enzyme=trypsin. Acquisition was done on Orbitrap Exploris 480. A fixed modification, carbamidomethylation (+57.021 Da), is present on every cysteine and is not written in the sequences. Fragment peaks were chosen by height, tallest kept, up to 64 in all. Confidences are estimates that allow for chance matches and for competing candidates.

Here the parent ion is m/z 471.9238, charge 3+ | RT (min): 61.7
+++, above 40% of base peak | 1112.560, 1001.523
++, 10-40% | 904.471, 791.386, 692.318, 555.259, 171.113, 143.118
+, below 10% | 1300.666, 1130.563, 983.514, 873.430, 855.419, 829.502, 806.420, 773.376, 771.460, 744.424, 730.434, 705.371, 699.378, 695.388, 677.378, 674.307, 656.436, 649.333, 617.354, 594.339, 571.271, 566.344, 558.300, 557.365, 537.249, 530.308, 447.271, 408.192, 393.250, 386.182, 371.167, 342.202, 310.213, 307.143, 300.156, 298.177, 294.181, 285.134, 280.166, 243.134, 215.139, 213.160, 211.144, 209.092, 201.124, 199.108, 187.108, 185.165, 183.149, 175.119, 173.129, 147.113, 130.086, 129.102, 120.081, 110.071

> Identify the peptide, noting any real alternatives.
LGIEPLVHFTCK (almost certain, 99%)

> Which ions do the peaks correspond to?
Imm-H at 110.07, Imm-F at 120.08, y1-H2O at 129.10, y1-NH3 at 130.09, a2 at 143.12, y1 at 147.11, b2 at 171.11, internal PL-CO at 183.15, internal LV-CO at 185.17, internal PL at 211.14, internal LV at 213.16, internal IE-CO at 215.14, internal IE at 243.13, internal HF at 285.13, internal GIE at 300.16, y2 at 307.14, internal PLV at 310.21, internal HFT at 386.18, y3 at 408.19, internal PLVH at 447.27, y4-H2O at 537.25, y4 at 555.26, internal PLVHF at 594.34, y5-H2O at 674.31, y5 at 692.32, internal PLVHFT at 695.39, y6-H2O at 773.38, y6 at 791.39, y7 at 904.47, y8-H2O at 983.51, y8 at 1001.52, y9-H2O at 1112.56, y9 at 1130.56, y11 at 1300.67

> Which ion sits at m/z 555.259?
The signal at m/z 555.259 is annotated y4: the last 4 residues (FTCK), charge 1+.

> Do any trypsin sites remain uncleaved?
None present.